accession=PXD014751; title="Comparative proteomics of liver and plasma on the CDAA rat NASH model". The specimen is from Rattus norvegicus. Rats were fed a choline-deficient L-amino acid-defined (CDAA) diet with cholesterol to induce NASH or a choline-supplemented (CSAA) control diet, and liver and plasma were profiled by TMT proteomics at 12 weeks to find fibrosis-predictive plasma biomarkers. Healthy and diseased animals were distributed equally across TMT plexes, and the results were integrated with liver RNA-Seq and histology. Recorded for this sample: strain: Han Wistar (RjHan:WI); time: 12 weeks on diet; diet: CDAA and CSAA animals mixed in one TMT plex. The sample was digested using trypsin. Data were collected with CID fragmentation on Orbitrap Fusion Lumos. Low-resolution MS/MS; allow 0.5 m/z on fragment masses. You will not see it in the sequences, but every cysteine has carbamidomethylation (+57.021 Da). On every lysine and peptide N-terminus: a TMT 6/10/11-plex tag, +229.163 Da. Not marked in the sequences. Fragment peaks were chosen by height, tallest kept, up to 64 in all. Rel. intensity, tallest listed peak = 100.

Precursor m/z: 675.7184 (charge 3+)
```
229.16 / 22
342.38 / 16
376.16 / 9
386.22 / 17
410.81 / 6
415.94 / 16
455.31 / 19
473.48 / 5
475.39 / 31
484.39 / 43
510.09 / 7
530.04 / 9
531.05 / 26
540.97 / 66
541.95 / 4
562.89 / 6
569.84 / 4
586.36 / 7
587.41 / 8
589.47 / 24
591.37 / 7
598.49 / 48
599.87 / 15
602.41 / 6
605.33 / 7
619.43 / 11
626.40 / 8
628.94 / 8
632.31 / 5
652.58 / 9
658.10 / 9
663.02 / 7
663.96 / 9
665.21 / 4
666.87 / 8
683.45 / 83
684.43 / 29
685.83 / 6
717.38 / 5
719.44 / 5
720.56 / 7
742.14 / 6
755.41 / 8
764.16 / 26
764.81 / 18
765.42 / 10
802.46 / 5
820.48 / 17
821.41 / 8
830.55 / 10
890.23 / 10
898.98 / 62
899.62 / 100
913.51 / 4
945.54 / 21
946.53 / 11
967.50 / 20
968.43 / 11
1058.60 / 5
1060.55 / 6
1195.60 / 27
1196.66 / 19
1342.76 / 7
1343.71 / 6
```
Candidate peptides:
* EFVNTFIDFPKPL: high, 99%
Mods: only the fixed ones | Formula: C93[13C]8H151N17[15N]2O24 | Theoretical neutral mass: 2024.1388 Da | Precursor mass error: -2.7 ppm | Intensity explained: 63% | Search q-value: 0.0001 | Order not fixed by the main ion series: E1-V3, P12-L13
Peak identities:
y2: 229.16
y3: 586.36
y4: 683.45
y4^2: 342.38
y5: 830.55
y5^2: 415.94
y6: 945.54
y6^2: 473.48
y7: 1058.60
y7^2: 530.04
b3: 605.33
b4: 719.44
b5: 820.48
b6: 967.50
b6^2: 484.39
b7^2: 540.97
b8: 1195.60
b8^2: 598.49
b9: 1342.76
b10^2: 720.56
b11^2: 898.98
b3-18: 587.41
b5-18: 802.46
b6-18^2: 475.39
b8-18^2: 589.47
b9-18^2: 663.02
b11-18^2: 890.23
y4 iso1: 684.43
b5 iso1: 821.41
y6 iso1: 946.53
b6 iso1: 968.43
b8 iso1: 1196.66
b9 iso1: 1343.71